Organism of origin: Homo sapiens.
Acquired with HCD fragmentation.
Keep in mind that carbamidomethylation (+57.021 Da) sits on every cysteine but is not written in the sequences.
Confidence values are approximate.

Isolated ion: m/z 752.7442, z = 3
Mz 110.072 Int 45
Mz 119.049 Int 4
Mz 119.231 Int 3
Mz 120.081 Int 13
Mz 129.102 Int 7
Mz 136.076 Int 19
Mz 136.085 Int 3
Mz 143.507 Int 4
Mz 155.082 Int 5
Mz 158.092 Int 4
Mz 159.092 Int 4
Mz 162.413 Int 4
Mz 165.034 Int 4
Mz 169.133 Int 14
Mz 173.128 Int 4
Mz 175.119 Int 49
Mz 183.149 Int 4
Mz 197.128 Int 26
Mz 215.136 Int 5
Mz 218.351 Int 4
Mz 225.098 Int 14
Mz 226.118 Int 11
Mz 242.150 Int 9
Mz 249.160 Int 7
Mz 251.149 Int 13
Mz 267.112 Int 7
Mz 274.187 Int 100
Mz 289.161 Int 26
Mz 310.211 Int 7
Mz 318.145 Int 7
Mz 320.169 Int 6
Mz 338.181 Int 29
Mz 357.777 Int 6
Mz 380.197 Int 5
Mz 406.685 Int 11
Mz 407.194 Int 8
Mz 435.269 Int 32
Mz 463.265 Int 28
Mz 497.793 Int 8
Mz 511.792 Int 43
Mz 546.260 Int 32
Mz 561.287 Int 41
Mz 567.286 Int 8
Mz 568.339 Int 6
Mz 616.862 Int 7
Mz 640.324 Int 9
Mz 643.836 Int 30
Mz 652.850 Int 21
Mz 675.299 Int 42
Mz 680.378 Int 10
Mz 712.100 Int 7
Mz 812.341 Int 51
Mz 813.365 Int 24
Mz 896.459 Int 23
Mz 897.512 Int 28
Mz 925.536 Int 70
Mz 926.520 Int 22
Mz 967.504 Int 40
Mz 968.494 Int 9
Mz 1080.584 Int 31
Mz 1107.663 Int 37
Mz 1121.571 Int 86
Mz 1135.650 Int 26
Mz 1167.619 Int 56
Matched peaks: y(10) = 1121.571, b(8) = 925.536, y(1) = 175.119, imm(H) = 110.072, b(9)++ = 511.792, y(6) = 675.299, y(10)++ = 561.287, a(10) = 1107.663, y(5) = 546.260, b(8)++ = 463.265, b(10) = 1135.650, internal-PV = 197.128, y(2) = 289.161, imm(Y) = 136.076, internal-PV-CO = 169.133, internal-LH = 251.149, y(7)++ = 406.685, b(2) = 226.118, internal-QL = 242.150, b(11)++ = 616.862, internal-PGY = 318.145, internal-IPV = 310.211, b(10)++ = 568.339, internal-PG = 155.082, y(1)-NH3 = 158.092
Interpretation: PQLRPGYIPIPVLHEGAENR
Conf.: 0.99
Next best: -
Modified residues: none
Elemental formula: C102H162N30O28
Calculated monoisotopic mass: 2255.2175 Da
Precursor error: -3.0 ppm
Intensity explained: 50%
Bond coverage: 10 of 19
From protein: BAG family molecular chaperone regulator 3 (BAG3, O95817)
Species: Homo sapiens
Neutral mass: 2255.211 Da
Order taken from the database: P1-Q2, L3-I8, V12-L13, G16-E18